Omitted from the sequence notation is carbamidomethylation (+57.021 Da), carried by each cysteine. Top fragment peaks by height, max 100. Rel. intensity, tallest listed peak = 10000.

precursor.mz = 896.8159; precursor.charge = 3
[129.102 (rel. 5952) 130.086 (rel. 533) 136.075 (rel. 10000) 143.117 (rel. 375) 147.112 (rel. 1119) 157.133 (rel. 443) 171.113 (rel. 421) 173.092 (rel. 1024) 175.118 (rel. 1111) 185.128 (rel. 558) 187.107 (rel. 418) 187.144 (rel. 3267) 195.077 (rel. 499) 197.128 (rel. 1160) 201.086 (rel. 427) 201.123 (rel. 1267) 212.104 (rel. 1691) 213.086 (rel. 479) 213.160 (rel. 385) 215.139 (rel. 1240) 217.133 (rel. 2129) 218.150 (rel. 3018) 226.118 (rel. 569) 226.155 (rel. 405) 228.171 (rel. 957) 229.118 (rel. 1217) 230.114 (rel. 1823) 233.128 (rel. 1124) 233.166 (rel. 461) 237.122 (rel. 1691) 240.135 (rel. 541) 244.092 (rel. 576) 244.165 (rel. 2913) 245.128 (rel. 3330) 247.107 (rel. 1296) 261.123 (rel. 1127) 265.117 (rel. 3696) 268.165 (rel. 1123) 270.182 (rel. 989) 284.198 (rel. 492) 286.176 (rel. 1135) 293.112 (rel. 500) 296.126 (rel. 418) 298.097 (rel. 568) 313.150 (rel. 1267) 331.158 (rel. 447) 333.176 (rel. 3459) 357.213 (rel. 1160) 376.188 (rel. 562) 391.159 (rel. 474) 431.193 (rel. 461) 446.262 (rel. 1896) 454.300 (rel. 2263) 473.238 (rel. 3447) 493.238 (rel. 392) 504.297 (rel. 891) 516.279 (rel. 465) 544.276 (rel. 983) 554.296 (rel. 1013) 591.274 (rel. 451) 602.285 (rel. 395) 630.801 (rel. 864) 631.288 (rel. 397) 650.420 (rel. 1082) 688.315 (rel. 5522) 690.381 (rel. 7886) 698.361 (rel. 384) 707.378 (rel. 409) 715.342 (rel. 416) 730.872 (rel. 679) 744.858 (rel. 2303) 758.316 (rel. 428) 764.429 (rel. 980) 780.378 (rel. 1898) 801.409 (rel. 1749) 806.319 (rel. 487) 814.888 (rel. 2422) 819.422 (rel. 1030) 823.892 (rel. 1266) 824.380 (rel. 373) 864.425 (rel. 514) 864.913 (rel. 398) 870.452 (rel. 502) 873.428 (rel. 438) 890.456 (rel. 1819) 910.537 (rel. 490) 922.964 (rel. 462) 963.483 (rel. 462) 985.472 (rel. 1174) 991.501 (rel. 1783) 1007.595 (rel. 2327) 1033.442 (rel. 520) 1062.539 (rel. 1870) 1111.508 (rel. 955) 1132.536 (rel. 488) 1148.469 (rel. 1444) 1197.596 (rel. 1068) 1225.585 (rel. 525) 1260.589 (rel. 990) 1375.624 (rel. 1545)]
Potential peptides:
1) TIPYSDKLFEMVLGSPPYPVPLPK: fairly high, 90%
Molecular formula: C129H198N26O34S | Mass error: -1.0 ppm | Organism: Felis catus | Observed mass: 2687.426 Da | Residues the ladder does not order: T1-I2, P3-S15, P17-Y18, P19-V20, P21-L22
What each peak is: y1-H2O (129.102), y1-NH3 (130.086), immonium Y (136.075), y1 (147.112), a2 (187.144), b2-H2O (197.128), b2 (215.139), y2-H2O (226.155), y2 (244.165), int VLG (270.182), a3 (284.198), int SDK-H2O (313.150), int SDK (331.158), int DKL (357.213), y4 (454.300), int EMVL (473.238), y9++ (504.297), b5-H2O (544.276), int PPYPV (554.296), int PYSDK (591.274), y6 (650.420), y8 (910.537), y9 (1007.595)

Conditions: organism=Felis catus. Tissue homogenized in 8 M urea, reduced (TCEP), alkylated (iodoacetamide), trypsin digested, C18 cleaned; nanoLC DDA on Q Exactive HF, mostly 4 h gradients, three replicate runs per tissue. For digestion, trypsin was used. Which instrument and fragmentation? Q Exactive HF and HCD.